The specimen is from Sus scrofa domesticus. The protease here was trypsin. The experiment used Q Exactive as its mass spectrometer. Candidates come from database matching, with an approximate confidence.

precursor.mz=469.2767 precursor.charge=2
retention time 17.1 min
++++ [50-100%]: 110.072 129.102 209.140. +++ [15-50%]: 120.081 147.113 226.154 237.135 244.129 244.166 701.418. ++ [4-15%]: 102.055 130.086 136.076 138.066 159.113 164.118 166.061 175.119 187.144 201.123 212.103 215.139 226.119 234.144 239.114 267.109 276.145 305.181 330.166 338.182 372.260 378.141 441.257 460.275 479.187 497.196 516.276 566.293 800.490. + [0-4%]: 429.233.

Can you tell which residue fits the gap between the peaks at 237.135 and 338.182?
Peak-to-peak difference 101.047; matches threonine (T), residue mass 101.048.

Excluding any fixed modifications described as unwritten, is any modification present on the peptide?
No modifications to list.

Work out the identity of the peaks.
147.11	y1 +K
244.17	y2 +P
372.26	y3 +K
701.42	y6 +TLD
800.49	y7 +V
237.14	b2 +HV
338.18	b3 +T
566.29	b5 +LD
129.10	y1-H2O
130.09	y1-NH3
226.15	y2-H2O
209.14	a2
460.28	parent-H2O++
187.14	int. TL-CO
201.12	int. VT
215.14	int. TL
244.13	int. DK
330.17	int. TLD
429.23	int. VTLD
110.07	imm. H

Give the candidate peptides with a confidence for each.
HVTLDKPK, 99%

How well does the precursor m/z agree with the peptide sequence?
Compared with the calculated m/z (469.2769), the error amounts to -0.4 ppm.

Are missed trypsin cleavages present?
No missed sites.

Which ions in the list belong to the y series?
y1, y2, y3, y6 and y7.